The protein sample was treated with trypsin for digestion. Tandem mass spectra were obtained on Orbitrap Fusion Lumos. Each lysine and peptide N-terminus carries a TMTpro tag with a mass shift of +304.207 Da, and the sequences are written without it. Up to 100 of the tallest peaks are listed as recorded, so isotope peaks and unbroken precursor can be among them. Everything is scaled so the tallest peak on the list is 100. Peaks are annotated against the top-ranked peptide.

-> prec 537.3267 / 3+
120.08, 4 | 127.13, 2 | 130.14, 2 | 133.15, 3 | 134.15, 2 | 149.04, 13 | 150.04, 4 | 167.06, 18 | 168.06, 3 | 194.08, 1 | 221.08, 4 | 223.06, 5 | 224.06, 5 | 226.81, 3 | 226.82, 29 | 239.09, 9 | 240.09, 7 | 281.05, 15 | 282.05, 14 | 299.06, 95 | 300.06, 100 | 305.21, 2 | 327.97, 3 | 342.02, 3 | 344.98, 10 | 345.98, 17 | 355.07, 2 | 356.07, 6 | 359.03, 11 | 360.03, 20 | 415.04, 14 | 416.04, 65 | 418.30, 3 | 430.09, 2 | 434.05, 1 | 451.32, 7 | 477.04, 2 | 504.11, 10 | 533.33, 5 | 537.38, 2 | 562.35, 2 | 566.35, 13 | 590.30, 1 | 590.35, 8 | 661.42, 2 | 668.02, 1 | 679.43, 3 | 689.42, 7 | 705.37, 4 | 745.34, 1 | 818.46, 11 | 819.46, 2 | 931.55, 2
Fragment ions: y1 = 451.32 | y2 = 566.35 | y3 = 679.43 | b1 = 418.30 | b2 = 533.33 | b3 = 590.35 | b4 = 689.42 | b5 = 818.46 | b6 = 931.55 | y3-H2O = 661.42 | a3 = 562.35 | whole tag = 305.21 | tag reporter = 127.13 | tag reporter = 130.14 | tag reporter = 133.15 | tag reporter = 134.15 | b5 M+1 = 819.46
Peptide: LN[+0.9840]GVELLDK (strong)
Modifications: deamidation on N2
Chemical formula: C60[13C]14H126N12[15N]4O22
Precursor error: -0.1 ppm
Intensity explained: 13%
Observed mass: 1608.958 Da